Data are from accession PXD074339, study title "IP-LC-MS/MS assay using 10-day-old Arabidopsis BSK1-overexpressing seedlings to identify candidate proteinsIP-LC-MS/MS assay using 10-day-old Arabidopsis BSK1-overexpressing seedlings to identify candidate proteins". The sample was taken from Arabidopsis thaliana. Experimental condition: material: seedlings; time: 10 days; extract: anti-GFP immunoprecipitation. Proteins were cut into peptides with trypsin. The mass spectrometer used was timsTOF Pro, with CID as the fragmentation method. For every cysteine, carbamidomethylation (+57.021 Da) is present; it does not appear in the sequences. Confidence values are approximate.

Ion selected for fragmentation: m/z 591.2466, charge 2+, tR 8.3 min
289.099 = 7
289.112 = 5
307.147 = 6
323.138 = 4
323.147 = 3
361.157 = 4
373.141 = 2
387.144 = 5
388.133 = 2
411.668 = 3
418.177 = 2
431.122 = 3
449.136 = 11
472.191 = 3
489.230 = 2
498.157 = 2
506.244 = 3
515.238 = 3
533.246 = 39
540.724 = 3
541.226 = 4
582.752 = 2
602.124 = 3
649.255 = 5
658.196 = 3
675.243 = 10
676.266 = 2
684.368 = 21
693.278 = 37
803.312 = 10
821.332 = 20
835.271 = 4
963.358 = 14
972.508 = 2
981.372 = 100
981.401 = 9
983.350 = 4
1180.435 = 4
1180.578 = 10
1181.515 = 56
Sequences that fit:
1) TVCQCPECK, 90%
PTMs: only the fixed ones; Monoisotopic mass: 1180.4675 Da; Mass error: +9.4 ppm; Share of listed intensity explained: 59%; Observed mass: 1180.479 Da; Residues the ladder does not order: P6-E7, C8-K9
Annotation: 307.147: y2; 533.246: y4; 693.278: y5; 821.332: y6; 981.372: y7; 540.724: y8(2+); 361.157: b3; 649.255: b5; 418.177: y3-H2O; 515.238: y4-H2O; 963.358: y7-H2O; 472.191: b4-NH3; 289.099: internal CQ; 449.136: internal CQC